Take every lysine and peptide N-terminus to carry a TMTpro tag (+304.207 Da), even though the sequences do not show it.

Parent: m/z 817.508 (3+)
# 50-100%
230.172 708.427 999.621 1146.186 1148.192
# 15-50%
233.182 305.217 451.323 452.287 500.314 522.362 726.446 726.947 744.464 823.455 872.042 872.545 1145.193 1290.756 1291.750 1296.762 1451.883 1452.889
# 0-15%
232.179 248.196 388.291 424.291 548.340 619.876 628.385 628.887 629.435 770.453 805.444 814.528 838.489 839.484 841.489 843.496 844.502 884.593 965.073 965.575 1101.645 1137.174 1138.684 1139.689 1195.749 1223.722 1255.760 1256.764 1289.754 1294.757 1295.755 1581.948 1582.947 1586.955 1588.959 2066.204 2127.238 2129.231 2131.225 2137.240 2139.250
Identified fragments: y_1+ (451.323); y_2+ (522.362); y_4+ (708.427); y_5+ (823.455); y_6+ (1255.760); y_6++ (628.385); y_8+ (1451.883); y_8++ (726.446); b_1+ (452.287); b_2+ (884.593); b_3+ (999.621); b_3++ (500.314); b_5+ (1195.749); b_6++ (814.528); b_7++ (872.042); b_9++ (965.073); y_5-H2O+ (805.444); y_6-NH3++ (619.876); a_1+ (424.291); int PVK (629.435); int KDPV (744.464); cleaved tag (305.217); y_6++ isotope (628.887); y_8++ isotope (726.947); b_7++ isotope (872.545); b_9++ isotope (965.575); y_6+ isotope (1256.764); y_8+ isotope (1452.889)
Proposed peptides:
1) FKDPVKDGEAK (prob. 99%)
Molecular formula: C87[13C]28H188N18[15N]8O30; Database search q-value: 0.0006; Protein: V-type proton ATPase catalytic subunit A (Atp6v1a, P50516); Location: 586-596; Taxon: Mus musculus; Precursor neutral mass: 2449.502 Da; Order not fixed by the main ion series: P4-V5, G8-E9

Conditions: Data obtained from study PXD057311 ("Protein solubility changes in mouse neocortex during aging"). The analysed material came from Mus musculus. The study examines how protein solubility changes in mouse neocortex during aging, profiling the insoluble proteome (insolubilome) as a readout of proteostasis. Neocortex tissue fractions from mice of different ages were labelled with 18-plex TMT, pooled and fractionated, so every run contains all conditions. Enzymatic digestion was performed using trypsin. Instrument used: Orbitrap Exploris 480. Fragmentation used: HCD.